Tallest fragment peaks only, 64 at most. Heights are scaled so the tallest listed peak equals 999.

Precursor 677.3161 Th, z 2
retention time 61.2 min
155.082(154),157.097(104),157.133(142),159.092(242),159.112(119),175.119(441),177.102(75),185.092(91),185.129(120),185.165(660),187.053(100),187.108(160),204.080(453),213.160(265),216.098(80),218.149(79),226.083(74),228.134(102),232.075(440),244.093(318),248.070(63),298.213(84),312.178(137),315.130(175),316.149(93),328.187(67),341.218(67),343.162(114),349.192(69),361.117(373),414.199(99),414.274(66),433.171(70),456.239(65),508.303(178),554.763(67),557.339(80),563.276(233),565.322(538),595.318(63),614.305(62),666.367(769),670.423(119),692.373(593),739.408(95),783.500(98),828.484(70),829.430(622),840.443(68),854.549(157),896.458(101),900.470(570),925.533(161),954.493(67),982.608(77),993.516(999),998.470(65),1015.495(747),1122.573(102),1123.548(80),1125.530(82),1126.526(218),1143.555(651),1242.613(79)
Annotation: 175.119 [y1]; 595.318 [y5]; 692.373 [y6]; 896.458 [y8]; 993.516 [y9]; 232.075 [b2]; 361.117 [b3]; 204.080 [a2]
Rank 1: C[+57.0215]AEPGFPGVYTR
Certainty: confident
Formula: C60H88N16O18S; Precursor mass error: -0.5 ppm; Bond coverage: 6 of 11; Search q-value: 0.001; Neutral mass: 1352.618 Da; Stretches of unproven order: C1-A2, G5-F6, G8-T11

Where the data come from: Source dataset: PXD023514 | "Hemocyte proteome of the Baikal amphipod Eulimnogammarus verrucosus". Descriptive proteome of circulating hemocytes from the Lake Baikal endemic amphipod Eulimnogammarus verrucosus, to catalogue hemocyte proteins including immune-related ones. Two protein extracts were prepared, one with and one without SDS to improve membrane protein recovery, each measured in three technical replicates. Sample conditions: organism: Eulimnogammarus verrucosus; material: hemocytes. The digest was prepared with trypsin. Instrument = Q Exactive.